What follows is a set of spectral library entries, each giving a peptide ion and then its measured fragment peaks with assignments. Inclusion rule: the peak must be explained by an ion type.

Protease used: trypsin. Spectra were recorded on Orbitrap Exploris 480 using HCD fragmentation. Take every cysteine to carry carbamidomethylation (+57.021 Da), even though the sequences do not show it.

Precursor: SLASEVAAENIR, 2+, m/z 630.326
173.128 (92) (a2)
175.119 (28) (y1)
201.123 (84) (b2)
271.176 (31) (y2-NH3)
297.119 (27) (internal AEN-H2O)
315.129 (45) (internal AEN)
401.206 (15) (internal LASE)
428.213 (52) (internal AENI)
470.221 (15) (b5-H2O)
602.326 (42) (y5)
621.331 (19) (p-H2O++)
673.362 (100) (y6)
772.430 (73) (y7)
901.472 (36) (y8)
988.505 (69) (y9)
1059.542 (65) (y10)
How sure: probable

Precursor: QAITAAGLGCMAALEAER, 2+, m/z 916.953
101.071 (5) (a1)
172.108 (10) (a2)
175.119 (12) (y1)
182.093 (7) (b2-H2O)
200.103 (41) (b2)
215.139 (4) (internal IT)
228.134 (13) (internal GLG)
285.193 (5) (a3)
295.178 (6) (b3-H2O)
296.161 (7) (b3-NH3)
301.152 (6) (internal TAAG)
313.186 (34) (b3)
375.200 (10) (y3)
396.224 (10) (b4-H2O)
397.209 (11) (b4-NH3)
414.232 (10) (b4)
467.261 (10) (b5-H2O)
468.245 (12) (b5-NH3)
485.271 (10) (b5)
504.239 (11) (y4)
538.293 (8) (b6-H2O)
539.286 (12) (b6-NH3)
556.310 (10) (b6)
595.321 (7) (b7-H2O)
596.307 (14) (b7-NH3)
613.335 (8) (b7)
617.325 (10) (y5)
688.365 (13) (y6)
708.405 (5) (b8-H2O)
759.394 (13) (y7)
890.437 (13) (y8)
907.947 (24) (p-H2O++)
1050.471 (20) (y9)
1107.492 (100) (y10)
1220.575 (24) (y11)
1277.596 (96) (y12)
1348.635 (71) (y13)
1419.672 (34) (y14)
1520.718 (55) (y15)
1633.797 (12) (y16)
How sure: secure

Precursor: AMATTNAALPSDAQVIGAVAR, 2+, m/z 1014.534
173.092 (1) (internal AT)
175.090 (1) (a2)
175.119 (2) (y1)
203.085 (2) (b2)
246.155 (2) (y2)
274.123 (2) (b3)
345.223 (2) (y3)
357.159 (1) (b4-H2O)
358.169 (1) (internal TNAA)
375.169 (1) (b4)
388.180 (2) (internal ATTN)
458.201 (3) (b5-H2O)
473.283 (5) (y5)
572.257 (2) (b6-H2O)
573.228 (2) (b6-NH3)
586.372 (4) (y6)
590.262 (2) (b6)
643.281 (3) (b7-H2O)
644.270 (4) (b7-NH3)
661.297 (6) (b7)
714.329 (5) (b8-H2O)
715.307 (7) (b8-NH3)
732.333 (7) (b8)
827.407 (5) (b9-H2O)
828.391 (5) (b9-NH3)
845.415 (7) (b9)
884.534 (4) (y9)
999.552 (2) (y10)
1086.592 (2) (y11)
1165.631 (1) (y12-H2O)
1166.623 (1) (y12-NH3)
1183.642 (100) (y12)
1296.724 (18) (y13)
1367.764 (15) (y14)
1438.805 (5) (y15)
1552.844 (5) (y16)
How sure: secure

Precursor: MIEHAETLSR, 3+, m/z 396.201
104.053 (100) (immonium M)
110.071 (49) (immonium H)
112.087 (8) (immonium R-NH3)
175.119 (36) (y1)
217.137 (54) (a2)
245.128 (8) (b2)
262.152 (13) (y2)
375.236 (11) (y3)
407.214 (24) (y7++)
462.730 (16) (y8-H2O++)
463.224 (8) (b8++)
471.736 (10) (y8++)
476.283 (35) (y4)
528.277 (12) (y9++)
605.323 (31) (y5)
676.363 (61) (y6)
813.416 (10) (y7)
How sure: secure